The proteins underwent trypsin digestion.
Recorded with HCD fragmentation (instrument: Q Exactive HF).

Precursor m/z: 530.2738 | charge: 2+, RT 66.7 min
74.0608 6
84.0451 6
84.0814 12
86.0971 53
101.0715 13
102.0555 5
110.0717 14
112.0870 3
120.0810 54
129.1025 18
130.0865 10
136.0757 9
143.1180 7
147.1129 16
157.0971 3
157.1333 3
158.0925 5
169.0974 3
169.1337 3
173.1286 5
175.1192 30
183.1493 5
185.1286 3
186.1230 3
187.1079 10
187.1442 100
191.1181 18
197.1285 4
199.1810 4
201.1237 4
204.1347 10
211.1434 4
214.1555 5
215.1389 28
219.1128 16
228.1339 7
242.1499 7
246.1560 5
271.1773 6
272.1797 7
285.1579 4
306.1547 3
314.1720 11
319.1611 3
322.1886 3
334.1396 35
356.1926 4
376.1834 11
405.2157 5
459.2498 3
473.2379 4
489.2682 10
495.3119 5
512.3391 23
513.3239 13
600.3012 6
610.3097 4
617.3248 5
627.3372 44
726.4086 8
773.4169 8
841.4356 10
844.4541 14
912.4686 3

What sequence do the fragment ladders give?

In neutral form, the 2+ precursor at m/z 530.2738 has a mass of 1058.533 Da.

From a start of water plus a proton (19.018), the y ions read from the C-terminal end:
y1 175.1192: +156.1014 = R
y2 322.1886: +147.0694 = F
y3 459.2498: +137.0612 = H
y5 627.3372: +168.0874 = a gap, perhaps A + P
y6 726.4086: +99.0714 = V
y7 841.4356: +115.0270 = D
y8 912.4686: +71.0330 = A
Difference between MH+ and the last y ion: 147.07 = F

The b series goes from the N-terminus, and its starting value is a proton (1.007):
b2 219.1128: +218.1055 = a gap, perhaps A + F
b3 334.1396: +115.0268 = D

What the steps support is FADV{168.0874}HFR; they leave the rest open.

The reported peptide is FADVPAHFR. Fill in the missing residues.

168.0874: PA, 168.090 by calculation
The peptide's calculated mass is 1058.530 Da.

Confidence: firm
Fragment matches:
120.0810 imm F
627.3372 y5
334.1396 b3
175.1192 y1
191.1181 a2
219.1128 b2
110.0717 imm H
314.1720 y5 2+
841.4356 y7
726.4086 y6
158.0925 y1-NH3
610.3097 y5-NH3
459.2498 y3
306.1547 internal PAH
112.0870 imm R-NH3
322.1886 y2
912.4686 y8